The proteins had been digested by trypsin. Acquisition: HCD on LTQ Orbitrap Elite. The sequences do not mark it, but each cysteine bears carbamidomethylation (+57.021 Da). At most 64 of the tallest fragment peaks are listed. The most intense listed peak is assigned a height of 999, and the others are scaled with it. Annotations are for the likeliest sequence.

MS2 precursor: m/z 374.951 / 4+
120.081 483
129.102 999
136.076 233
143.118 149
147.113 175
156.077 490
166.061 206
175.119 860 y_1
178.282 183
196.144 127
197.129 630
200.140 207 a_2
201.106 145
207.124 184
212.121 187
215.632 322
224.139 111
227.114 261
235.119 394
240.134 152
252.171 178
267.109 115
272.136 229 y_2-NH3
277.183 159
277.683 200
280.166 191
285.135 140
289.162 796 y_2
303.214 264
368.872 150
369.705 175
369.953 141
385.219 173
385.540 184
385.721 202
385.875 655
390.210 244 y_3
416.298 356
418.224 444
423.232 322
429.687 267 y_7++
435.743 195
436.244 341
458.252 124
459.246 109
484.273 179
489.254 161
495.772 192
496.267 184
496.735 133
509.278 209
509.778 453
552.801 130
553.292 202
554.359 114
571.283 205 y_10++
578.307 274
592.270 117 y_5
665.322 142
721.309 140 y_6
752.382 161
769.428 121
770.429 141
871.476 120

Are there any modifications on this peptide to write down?
None.

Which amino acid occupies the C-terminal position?
R = arginine.

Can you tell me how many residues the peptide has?
13 residues long.

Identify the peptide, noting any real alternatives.
NLKLGIHEDSTNR, 99%

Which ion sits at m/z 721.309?
That peak, m/z 721.309, is y_6: the last 6 residues (EDSTNR), charge 1+.

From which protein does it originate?
Heat shock protein HSP 90-beta (Hsp90ab1, P11499), residues 436 to 448.